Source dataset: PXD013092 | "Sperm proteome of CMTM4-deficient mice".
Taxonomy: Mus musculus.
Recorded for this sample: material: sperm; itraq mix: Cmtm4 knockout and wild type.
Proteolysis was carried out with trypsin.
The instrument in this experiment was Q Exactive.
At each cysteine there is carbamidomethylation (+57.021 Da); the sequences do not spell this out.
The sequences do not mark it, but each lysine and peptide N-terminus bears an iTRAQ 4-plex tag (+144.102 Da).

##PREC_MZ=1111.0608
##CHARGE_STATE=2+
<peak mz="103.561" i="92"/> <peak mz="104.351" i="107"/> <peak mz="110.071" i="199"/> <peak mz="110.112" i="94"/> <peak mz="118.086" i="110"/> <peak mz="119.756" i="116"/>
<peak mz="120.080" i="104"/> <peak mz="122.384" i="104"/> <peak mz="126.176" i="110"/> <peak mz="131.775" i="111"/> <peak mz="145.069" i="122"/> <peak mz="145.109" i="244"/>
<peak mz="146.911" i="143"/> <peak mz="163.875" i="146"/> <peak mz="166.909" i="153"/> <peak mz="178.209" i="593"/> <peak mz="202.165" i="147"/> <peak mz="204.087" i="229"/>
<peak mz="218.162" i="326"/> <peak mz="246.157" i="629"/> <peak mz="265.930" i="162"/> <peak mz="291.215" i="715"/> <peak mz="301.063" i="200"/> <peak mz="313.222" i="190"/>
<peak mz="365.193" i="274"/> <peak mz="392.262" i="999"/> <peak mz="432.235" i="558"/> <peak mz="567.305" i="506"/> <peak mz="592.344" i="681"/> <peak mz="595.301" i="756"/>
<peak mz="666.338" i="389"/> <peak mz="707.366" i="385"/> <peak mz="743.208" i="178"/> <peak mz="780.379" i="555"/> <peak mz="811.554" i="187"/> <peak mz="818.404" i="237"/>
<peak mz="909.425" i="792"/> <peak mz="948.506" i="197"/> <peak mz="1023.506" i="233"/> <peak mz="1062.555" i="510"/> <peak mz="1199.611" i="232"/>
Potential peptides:
#1 TWYANEIHNLQDAETK, near certain, 99%
Modifications: only the fixed ones | Elemental formula: C93[13C]6H149N25[15N]2O31 | Calculated monoisotopic mass: 2220.1055 Da | Precursor mass error: +0.7 ppm | Matched intensity: 72% | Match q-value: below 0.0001 | Observed mass: 2220.107 Da | Stretches of unproven order: L10-Q11, A13-E14
Peak labels:
291.215: y1
392.262: y2
592.344: y4
707.366: y5
948.506: y7
1062.555: y8
1199.611: y9
246.157: b1
432.235: b2
595.301: b3
666.338: b4
780.379: b5
909.425: b6
818.404: y6-NH3
218.162: a1
567.305: a3
365.193: internal-IHN
110.071: immonium H
145.109: cleaved tag